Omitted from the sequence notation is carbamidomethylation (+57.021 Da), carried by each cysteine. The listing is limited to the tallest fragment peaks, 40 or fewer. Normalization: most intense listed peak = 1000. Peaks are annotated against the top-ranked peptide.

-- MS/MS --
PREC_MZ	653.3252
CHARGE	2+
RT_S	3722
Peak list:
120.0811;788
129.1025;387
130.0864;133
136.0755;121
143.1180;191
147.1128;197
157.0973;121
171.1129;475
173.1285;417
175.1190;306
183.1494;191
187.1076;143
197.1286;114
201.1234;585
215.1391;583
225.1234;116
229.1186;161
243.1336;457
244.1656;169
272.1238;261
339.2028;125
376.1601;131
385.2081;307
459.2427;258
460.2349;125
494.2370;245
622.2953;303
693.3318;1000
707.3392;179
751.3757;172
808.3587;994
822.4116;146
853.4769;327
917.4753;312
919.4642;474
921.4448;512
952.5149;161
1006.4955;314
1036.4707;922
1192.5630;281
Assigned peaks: y1+ +R at 175.1190, y3+ +TW[Dioxidation] at 494.2370, y4+ +Q at 622.2953, y5+ +A at 693.3318, y6+ +D at 808.3587, y7+ +L at 921.4448, y8+ +D at 1036.4707, y10+ +GV at 1192.5630, b2+ +LG at 171.1129, b4+ +VD at 385.2081, y2-NH3+ at 376.1601, a2+ at 143.1180, internal GV-CO at 129.1025, internal GV at 157.0973, internal DL-CO at 201.1234, internal DL at 229.1186, internal GVD at 272.1238
Assignment: LGVDLDAQTW[Dioxidation]R
ID confidence: 90%
Competing matches: -
Formula: C56H88N16O20
Mass error: -0.2 ppm
Bonds covered: 9 of 10
Protein: Trifunctional purine biosynthetic protein adenosine-3 (GART, P22102)
Residues: 698-708
Species: Homo sapiens
Precursor neutral mass: 1304.636 Da
Residues the ladder does not order: T9-W10

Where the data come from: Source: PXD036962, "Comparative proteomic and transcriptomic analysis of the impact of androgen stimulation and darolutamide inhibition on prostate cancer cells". This one is from Homo sapiens. Sample details: strain: VCaP; material: prostate cancer cell line. Cleaved with trypsin. Data were collected with HCD fragmentation on Q Exactive Plus.